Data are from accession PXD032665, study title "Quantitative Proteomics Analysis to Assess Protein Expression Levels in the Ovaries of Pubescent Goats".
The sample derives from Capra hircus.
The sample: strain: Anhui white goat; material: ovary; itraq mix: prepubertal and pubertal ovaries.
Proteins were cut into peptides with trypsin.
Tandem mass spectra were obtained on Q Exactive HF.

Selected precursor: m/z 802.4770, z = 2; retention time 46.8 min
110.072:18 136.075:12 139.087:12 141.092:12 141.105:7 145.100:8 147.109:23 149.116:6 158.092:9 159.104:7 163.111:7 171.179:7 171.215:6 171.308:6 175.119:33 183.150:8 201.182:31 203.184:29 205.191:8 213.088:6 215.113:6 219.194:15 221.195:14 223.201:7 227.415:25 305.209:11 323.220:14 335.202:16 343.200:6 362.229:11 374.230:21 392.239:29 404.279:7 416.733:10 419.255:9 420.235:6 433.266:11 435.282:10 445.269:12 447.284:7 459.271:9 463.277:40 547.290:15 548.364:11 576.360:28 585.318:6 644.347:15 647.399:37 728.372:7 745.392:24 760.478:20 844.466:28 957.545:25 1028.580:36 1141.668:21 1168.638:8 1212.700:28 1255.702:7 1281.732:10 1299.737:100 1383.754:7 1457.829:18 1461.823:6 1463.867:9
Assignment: [iTRAQ8plex]-SALALVTGAGGGIGR
Probability correct: 99%
Not ruled out: none
Modified residues: an iTRAQ 8-plex tag on the N-terminus
Chemical formula: C62[13C]7H122N21[15N]O21
Taxon: Capra hircus
Ion assignments:
110.072 18 unassigned
136.075 12 unassigned
139.087 12 unassigned
141.092 12 unassigned
141.105 7 unassigned
145.100 8 unassigned
147.109 23 unassigned
149.116 6 unassigned
158.092 9 y1-NH3
159.104 7 unassigned
163.111 7 unassigned
171.179 7 unassigned
171.215 6 unassigned
171.308 6 unassigned
175.119 33 y1
183.150 8 unassigned
201.182 31 unassigned
203.184 29 unassigned
205.191 8 unassigned
213.088 6 unassigned
215.113 6 y2-NH3
219.194 15 unassigned
221.195 14 unassigned
223.201 7 unassigned
227.415 25 unassigned
305.209 11 cleaved tag
323.220 14 unassigned
335.202 16 unassigned
343.200 6 unassigned
362.229 11 unassigned
374.230 21 unassigned
392.239 29 b1
404.279 7 unassigned
416.733 10 unassigned
419.255 9 unassigned
420.235 6 unassigned
433.266 11 unassigned
435.282 10 a2
445.269 12 b2-H2O
447.284 7 unassigned
459.271 9 y5
463.277 40 b2
547.290 15 unassigned
548.364 11 a3
576.360 28 b3
585.318 6 unassigned
644.347 15 y8
647.399 37 b4
728.372 7 y9-NH3
745.392 24 y9
760.478 20 b5
844.466 28 y10
957.545 25 y11
1028.580 36 y12
1141.668 21 y13
1168.638 8 unassigned
1212.700 28 y14
1255.702 7 unassigned
1281.732 10 unassigned
1299.737 100 unassigned
1383.754 7 unassigned
1457.829 18 unassigned
1461.823 6 unassigned
1463.867 9 unassigned